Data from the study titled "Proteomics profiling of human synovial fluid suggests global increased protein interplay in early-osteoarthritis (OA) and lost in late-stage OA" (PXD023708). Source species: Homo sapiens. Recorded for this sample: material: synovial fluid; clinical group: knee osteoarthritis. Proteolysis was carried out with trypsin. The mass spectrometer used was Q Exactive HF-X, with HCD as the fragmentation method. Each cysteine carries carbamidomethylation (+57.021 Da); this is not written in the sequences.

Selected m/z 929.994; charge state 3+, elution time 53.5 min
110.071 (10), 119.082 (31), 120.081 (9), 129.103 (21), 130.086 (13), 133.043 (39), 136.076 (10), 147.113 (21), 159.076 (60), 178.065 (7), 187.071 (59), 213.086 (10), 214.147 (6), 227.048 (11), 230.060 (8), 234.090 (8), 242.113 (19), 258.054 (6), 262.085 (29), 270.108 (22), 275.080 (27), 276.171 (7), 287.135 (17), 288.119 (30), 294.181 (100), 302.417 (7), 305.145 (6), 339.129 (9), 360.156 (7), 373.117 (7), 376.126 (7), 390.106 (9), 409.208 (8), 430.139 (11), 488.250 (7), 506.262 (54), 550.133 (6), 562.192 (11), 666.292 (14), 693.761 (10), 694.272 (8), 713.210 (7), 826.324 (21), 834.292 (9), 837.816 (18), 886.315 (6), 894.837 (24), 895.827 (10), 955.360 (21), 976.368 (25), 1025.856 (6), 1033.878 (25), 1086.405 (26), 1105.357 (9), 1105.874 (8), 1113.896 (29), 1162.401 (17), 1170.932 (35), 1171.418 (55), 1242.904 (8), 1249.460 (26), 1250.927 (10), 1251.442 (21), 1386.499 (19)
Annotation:
147.113	y1 +K
294.181	y2 +F
409.208	y3 +D
506.262	y4 +P
666.292	y5 +C
826.324	y6 +C
955.360	y7 +E
1086.405	y8 +M
1249.460	y9 +Y
693.761	y10++ +H
837.816	y12++ +CQ
894.837	y13++ +N
976.368	y14++ +Y
1033.878	y15++ +D
1113.896	y16++ +C
1250.927	y18++ +CN
834.292	y18+++
187.071	b2 +DA
288.119	b3 +T
562.192	b5 +CN
129.103	y1-H2O
130.086	y1-NH3
276.171	y2-H2O
488.250	y4-H2O
886.315	y13-NH3++
1162.401	y17-NH3++
270.108	b3-H2O
430.139	b4-H2O
159.076	a2
213.086	internal-PD
234.090	internal-TC-CO
262.085	internal-TC
275.080	internal-CN
360.156	internal-PDF
373.117	internal-CPD
376.126	internal-TCN
390.106	internal-NCD
110.071	imm(H)
120.081	imm(F)
133.043	imm(C(cam))
136.076	imm(Y)
Leading candidate: DATCNCDYNCQHYMECCPDFK
Assignment confidence: 0.99
PTMs: only the fixed ones
Elemental formula: C111H158N32O41S6
Theoretical neutral mass: 2786.9587 Da
Backbone bonds with an ion: 17 of 20
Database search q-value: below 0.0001
Protein's organism: Homo sapiens
Precursor neutral mass: 2786.960 Da